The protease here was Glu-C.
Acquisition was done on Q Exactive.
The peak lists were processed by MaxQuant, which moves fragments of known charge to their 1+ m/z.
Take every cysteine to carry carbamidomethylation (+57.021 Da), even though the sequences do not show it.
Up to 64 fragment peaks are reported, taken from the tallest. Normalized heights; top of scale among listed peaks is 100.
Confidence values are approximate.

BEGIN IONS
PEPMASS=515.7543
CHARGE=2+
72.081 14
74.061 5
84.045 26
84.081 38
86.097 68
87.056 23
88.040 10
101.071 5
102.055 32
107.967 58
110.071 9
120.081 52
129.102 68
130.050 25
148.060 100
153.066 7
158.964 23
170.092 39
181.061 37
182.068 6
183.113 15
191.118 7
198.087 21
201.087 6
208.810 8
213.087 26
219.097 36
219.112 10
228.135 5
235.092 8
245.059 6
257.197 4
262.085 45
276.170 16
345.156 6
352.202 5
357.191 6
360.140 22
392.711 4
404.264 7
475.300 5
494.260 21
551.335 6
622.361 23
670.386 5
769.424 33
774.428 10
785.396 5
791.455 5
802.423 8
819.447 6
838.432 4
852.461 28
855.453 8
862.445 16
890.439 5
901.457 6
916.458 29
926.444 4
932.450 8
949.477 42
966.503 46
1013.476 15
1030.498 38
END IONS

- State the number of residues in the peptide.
  Residues: 8.

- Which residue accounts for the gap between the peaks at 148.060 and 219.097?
  Measured gap 71.037 versus residue mass 71.037: a match to alanine (A).

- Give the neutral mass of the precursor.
  Evaluating 2 × (m/z − 1.00728) gives 1029.494 Da.

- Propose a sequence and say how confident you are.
    NM[Oxidation]FKKFAE (99%)

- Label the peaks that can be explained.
  84.045: E-18 immonium
84.081: K-17 immonium
87.056: a(1)
102.055: E immonium
120.081: F immonium
130.050: y(1)-18
148.060: y(1)
198.087: b(2)-64
201.087: y(2)-18
219.097: y(2)
245.059: b(2)-17
262.085: b(2)
345.156: b(3)-64
404.264: int. FKK
475.300: int. KKFA
494.260: y(4)
551.335: int. FKKF
622.361: y(5)
769.424: y(6)
819.447: b(7)-64
852.461: y(7)-64
916.458: y(7)
1030.498: precursor